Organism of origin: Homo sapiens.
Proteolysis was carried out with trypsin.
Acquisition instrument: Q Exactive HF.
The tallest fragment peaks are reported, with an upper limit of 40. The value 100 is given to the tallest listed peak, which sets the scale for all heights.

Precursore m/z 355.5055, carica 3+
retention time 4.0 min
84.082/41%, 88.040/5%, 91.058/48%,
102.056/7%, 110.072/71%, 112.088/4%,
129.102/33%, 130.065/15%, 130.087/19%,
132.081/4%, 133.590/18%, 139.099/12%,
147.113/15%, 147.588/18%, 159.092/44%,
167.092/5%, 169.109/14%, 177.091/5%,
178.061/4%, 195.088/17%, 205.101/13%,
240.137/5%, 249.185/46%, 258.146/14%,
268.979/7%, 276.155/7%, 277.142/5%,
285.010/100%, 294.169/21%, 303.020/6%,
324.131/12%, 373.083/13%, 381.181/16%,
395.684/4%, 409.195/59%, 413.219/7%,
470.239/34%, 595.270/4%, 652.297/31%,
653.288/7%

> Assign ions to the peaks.
84.082 is Imm-K-NH3; 88.040 is Imm-D; 102.056 is Imm-E; 110.072 is Imm-H; 112.088 is Imm-R-NH3; 129.102 is y1-H2O; 130.087 is y1-NH3; 147.113 is y1; 147.588 is b2 2+; 159.092 is Imm-W; 167.092 is internal GH-CO; 195.088 is internal GH; 205.101 is b3 2+; 258.146 is y2-H2O; 276.155 is y2; 277.142 is b2-NH3; 294.169 is b2; 324.131 is internal GHE; 409.195 is b3; 413.219 is y3; 470.239 is y4; 595.270 is b4; 652.297 is b5

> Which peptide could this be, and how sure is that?
RHDWGHEK, 99%

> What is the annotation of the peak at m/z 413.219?
mz=413.219; ion=y3; description=the last 3 residues (HEK), charge 1+